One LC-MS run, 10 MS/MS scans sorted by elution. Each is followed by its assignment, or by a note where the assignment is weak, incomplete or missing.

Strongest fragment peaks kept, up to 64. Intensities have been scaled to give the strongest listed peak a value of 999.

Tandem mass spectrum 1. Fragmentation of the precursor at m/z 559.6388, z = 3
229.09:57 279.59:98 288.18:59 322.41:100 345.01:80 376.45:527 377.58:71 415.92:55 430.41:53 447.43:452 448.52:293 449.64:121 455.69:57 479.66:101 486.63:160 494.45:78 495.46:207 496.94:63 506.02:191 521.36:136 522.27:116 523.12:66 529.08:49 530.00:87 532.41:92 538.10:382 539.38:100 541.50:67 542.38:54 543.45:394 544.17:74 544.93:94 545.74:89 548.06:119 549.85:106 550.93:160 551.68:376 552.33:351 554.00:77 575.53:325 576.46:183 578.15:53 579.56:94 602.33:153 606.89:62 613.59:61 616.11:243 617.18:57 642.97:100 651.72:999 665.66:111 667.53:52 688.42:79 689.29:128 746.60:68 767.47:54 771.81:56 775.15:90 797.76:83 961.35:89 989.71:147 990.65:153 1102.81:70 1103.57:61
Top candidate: (tmt)-N(deam)WASGQDLQAK(tmt) - 95%
Order not fixed by the main ion series: N1-A3, Q6-D7
Peak labels:
651.72  b10++
376.45  y1
447.43  y2
538.10  y8++
551.68  b8++
575.53  y3
616.11  b9++
602.33  b3
989.71  b7
689.29  b4
345.01  y4++
688.42  y4
554.00  precursor-H2O+++
377.58  y1 13C
1102.81  b8
746.60  b5
606.89  b9-H2O++
430.41  y2-NH3

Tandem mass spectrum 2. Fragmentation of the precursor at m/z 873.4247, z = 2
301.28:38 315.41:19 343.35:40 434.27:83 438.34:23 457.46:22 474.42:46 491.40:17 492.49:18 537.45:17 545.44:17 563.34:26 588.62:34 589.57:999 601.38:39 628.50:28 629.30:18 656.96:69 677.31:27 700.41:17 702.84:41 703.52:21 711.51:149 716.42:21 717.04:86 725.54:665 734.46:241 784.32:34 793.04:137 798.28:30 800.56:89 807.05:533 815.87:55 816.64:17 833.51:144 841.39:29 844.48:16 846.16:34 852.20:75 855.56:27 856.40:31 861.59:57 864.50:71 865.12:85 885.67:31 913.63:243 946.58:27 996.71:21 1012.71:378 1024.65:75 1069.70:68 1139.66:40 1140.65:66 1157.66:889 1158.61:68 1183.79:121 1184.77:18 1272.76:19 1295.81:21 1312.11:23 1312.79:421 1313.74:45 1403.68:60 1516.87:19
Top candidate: (tmt)-IMDPNIVGNEHYD - 99%
Order not fixed by the main ion series: P4-N5
Peak labels:
589.57  b3
1157.66  y10
725.54  b11++
807.05  b12++
1312.79  b10
1012.71  b7
913.63  b6
734.46  y6
833.51  y7
1183.79  b9
800.56  b5
434.27  y3
864.50  precursor-H2O++
1158.61  y10 13C
1069.70  b8
1140.65  y10-NH3
1403.68  y12
474.42  b2
1313.74  b10 13C
343.35  b1
1139.66  y10-H2O
885.67  a6
946.58  y8
677.31  y5
563.34  y4
1295.81  b10-NH3
716.42  y6-H2O
315.41  a1
1184.77  b9 13C

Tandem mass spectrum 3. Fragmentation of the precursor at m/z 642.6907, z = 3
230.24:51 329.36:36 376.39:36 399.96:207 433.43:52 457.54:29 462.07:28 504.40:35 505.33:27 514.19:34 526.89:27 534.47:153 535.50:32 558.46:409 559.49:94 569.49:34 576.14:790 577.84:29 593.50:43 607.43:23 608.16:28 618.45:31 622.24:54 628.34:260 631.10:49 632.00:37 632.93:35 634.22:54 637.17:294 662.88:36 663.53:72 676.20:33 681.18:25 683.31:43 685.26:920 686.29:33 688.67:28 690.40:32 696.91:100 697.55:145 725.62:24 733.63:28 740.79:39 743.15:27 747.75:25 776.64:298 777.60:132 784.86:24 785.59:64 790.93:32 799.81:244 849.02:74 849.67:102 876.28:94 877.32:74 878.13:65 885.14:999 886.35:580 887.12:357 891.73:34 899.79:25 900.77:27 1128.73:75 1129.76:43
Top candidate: (tmt)-VNDTIQIDLETGK(tmt), carrying a sodium ion in place of a proton (+21.982 Da) at an undetermined site - 90%
Peak labels:
685.26  y10++
576.14  b8++
558.46  b3
776.64  y5
637.17  precursor-H2O+++
799.81  y12++
534.47  y3
777.60  y5 13C
696.91  b10++
559.49  b3 13C
663.53  y4
433.43  y2
329.36  b1
376.39  y1
535.50  y3 13C
457.54  y6++
900.77  b6

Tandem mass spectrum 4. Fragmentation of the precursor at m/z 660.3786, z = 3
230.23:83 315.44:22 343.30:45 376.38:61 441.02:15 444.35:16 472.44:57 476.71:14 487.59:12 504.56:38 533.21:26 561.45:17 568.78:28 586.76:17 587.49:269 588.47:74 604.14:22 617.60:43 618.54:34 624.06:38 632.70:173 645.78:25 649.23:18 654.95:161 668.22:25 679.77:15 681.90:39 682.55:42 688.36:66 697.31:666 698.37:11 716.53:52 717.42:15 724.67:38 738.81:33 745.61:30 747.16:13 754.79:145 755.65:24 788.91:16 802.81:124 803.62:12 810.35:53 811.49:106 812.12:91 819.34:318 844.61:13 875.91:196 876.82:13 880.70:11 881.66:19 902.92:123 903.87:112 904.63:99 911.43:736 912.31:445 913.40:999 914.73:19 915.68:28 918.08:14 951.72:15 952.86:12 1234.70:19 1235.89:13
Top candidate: not identified

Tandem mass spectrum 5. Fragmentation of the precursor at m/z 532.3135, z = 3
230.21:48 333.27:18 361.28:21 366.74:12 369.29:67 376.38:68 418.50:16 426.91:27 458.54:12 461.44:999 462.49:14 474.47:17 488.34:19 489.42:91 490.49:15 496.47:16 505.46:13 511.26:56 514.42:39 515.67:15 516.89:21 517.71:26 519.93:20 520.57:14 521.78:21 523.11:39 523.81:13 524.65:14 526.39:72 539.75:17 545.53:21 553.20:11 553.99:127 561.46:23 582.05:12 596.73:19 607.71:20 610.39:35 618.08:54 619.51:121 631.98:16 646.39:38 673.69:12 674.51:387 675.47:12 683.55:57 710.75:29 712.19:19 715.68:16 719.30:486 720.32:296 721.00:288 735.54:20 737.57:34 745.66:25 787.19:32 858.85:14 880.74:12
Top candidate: (tmt)-MIAEAIPELK(tmt) and a sodium ion in place of a proton (+21.982 Da), position not fixed by the fragments - 90%
Peak labels:
461.44  y6++
674.51  b4
553.99  b8++
489.42  y2
376.38  y1
369.29  y4++
618.08  y9++
610.39  b9++
737.57  y4
745.66  b5
561.46  y8++
545.53  b3
516.89  y7-H2O++
361.28  b1
490.49  y2 13C
675.47  b4 13C

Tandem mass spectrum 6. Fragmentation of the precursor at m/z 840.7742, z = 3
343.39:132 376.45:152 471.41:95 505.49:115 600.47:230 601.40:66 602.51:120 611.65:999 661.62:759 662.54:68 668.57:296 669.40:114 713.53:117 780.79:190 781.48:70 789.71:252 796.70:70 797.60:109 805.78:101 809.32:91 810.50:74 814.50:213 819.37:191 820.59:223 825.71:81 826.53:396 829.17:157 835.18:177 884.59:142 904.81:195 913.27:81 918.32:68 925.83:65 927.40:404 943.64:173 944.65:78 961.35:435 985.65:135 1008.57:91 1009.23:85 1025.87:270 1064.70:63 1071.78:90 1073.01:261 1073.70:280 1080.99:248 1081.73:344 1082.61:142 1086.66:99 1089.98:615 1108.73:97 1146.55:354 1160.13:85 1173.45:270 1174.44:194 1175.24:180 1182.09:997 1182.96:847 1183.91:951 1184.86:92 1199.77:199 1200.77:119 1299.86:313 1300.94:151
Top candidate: (tmt)-IQEITEQLDITTSEYEK(tmt) with a sodium ion in place of a proton (+21.982 Da); the site is not settled - 90%
Peak labels:
661.62  b9++
1089.98  y16++
961.35  y14++
927.40  b14++
668.57  y3
1025.87  y15++
1073.01  b16++
789.71  y11++
600.47  b3 or y8++
814.50  b5
1199.77  y8
904.81  y13++
819.37  b12++
835.18  precursor-H2O+++
943.64  b6
376.45  y1
884.59  y5
985.65  y6
343.39  b1
1200.77  y8 13C
713.53  b4
505.49  y2
669.40  y3 13C
797.60  y4
1086.66  y7
471.41  b2
1008.57  b15++
1071.78  b7
944.65  b6 13C
796.70  b5-H2O
918.32  b14-H2O++

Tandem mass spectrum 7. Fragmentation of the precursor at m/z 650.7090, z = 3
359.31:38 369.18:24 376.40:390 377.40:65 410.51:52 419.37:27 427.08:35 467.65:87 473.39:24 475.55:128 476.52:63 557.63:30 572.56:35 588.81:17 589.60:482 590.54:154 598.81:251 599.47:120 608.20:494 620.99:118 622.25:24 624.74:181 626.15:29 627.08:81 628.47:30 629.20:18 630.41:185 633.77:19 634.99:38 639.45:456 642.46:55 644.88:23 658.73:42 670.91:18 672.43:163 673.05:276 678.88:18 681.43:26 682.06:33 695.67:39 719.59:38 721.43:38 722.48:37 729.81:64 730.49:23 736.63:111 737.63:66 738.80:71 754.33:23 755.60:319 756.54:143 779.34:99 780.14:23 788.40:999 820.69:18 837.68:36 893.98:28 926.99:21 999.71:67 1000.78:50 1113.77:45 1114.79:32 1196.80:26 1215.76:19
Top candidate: (tmt)-PSVELPFNTFNVK(tmt) - 99%
Order not fixed by the main ion series: P1-E4
Peak labels:
788.40  b12++
608.20  b9++
589.60  y3
376.40  y1
755.60  b5
598.81  y8++
672.43  b10-H2O++
590.54  y3 13C
756.54  b5 13C
475.55  y2
736.63  y4
779.34  b12-H2O++
467.65  y6-H2O++
999.71  b7
377.40  y1 13C
642.46  b4
1000.78  b7 13C
1113.77  b8
837.68  y5
427.08  b6++
572.56  y3-NH3
1114.79  b8 13C
557.63  b8++
419.37  y5++
1196.80  b9-H2O

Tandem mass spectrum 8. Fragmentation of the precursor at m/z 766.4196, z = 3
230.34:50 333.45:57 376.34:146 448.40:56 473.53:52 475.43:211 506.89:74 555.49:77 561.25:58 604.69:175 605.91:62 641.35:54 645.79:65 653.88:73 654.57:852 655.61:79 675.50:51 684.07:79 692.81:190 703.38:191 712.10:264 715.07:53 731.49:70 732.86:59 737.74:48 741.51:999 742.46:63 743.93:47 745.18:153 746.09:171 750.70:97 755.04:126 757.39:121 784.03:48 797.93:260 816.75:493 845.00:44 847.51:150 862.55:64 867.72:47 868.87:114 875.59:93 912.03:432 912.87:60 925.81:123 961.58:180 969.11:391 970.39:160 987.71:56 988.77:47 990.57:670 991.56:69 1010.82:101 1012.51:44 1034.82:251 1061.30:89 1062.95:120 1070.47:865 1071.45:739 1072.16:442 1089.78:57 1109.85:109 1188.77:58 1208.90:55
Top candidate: (tmt)-MSINAEDVVVGDLVEVK(tmt), carrying a sodium ion in place of a proton (+21.982 Da) at an undetermined site - 90%
Peak labels:
741.51  b12++
654.57  y10++
990.57  b7
816.75  y5
912.03  b15++
969.11  y16++
712.10  y11++
797.93  b13++
475.43  y2
703.38  y4
961.58  b16++
604.69  y3 or y9++
847.51  b14++ or a6
376.34  y1
925.81  y15++
868.87  y14++
1109.85  y8
1010.82  y7
875.59  b6
555.49  y8++
991.56  b7 13C
1188.77  b9
561.25  b3
1089.78  b8
448.40  b2
1208.90  y9
675.50  b4

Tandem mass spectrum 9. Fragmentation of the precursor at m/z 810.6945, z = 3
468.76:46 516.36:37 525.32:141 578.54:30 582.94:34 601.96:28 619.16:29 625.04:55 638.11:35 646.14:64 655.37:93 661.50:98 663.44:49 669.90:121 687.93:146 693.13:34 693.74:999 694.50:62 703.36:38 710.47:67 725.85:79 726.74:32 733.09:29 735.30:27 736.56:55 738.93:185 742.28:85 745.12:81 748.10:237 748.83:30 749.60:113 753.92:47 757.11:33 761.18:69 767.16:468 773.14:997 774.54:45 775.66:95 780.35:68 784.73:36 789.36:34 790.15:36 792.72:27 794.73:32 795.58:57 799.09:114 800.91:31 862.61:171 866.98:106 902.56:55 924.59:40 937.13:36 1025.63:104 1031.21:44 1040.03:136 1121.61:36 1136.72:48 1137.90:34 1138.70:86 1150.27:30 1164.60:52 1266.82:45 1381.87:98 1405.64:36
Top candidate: (tmt)-EYLNLYLQDSPEAC(cam)DYGL plus a calcium ion in place of two protons (+37.947 Da), site not determined - 40%; alternatively something else - 60%
Peak labels:
862.61  b5
1040.03  b15++
749.60  b4
866.98  b12++
1025.63  b6
1381.87  b9
1138.70  b7
902.56  b13++
1164.60  y10
1266.82  b8
774.54  b11-H2O++
1405.64  y12
1150.27  b17++

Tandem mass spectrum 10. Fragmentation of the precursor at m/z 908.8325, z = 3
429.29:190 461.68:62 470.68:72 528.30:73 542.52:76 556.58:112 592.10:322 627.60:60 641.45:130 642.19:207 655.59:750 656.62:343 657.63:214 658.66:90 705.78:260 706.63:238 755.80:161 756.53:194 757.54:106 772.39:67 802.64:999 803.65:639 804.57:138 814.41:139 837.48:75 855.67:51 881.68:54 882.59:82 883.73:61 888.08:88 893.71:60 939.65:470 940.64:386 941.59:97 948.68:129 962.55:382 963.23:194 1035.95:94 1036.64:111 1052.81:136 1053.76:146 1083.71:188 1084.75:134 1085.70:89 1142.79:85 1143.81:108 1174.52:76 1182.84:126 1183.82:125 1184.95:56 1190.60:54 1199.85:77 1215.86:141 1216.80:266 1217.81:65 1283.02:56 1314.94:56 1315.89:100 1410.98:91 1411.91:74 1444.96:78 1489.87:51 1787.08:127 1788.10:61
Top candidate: (tmt)-VQVVPESDVVEVYLHPGAVVFGR - 99%
Order not fixed by the main ion series: V1-V3, P5-E6, S7-D8, V10-E11, P16-R23
Peak labels:
802.64  y8
655.59  b4
803.65  y8 13C
939.65  y9
656.62  b4 13C
592.10  b9++
1083.71  b8
755.80  b12++
1215.86  y11
1052.81  y10
1084.75  b8 13C
1182.84  b9
556.58  b3
1035.95  y19++
1410.98  b11
1411.91  b11 13C
470.68  y9++
772.39  y14++
627.60  a4
893.71  b14++
1314.94  y12
881.68  b6

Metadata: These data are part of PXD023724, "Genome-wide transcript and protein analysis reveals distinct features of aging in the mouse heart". The sample comes from Mus musculus. Cross-sectional aging study of hearts from genetically diverse Diversity Outbred mice at 6, 12 and 18 months of age, combining transcriptome and TMT proteome data to find age-related changes and genetic loci modulating them. Ten mice of mixed age and sex were labelled per TMT 10-plex batch, and each batch was fractionated. The sample: strain: Diversity Outbred; material: heart; mixed in run: 10 mice of ages 6, 12 and 18 months, both sexes. The peptides come from proteins digested with trypsin. The peptide ions were fragmented by CID; the mass spectrometer was Orbitrap Fusion. Fragments were measured at unit resolution, so match them within 0.5 m/z.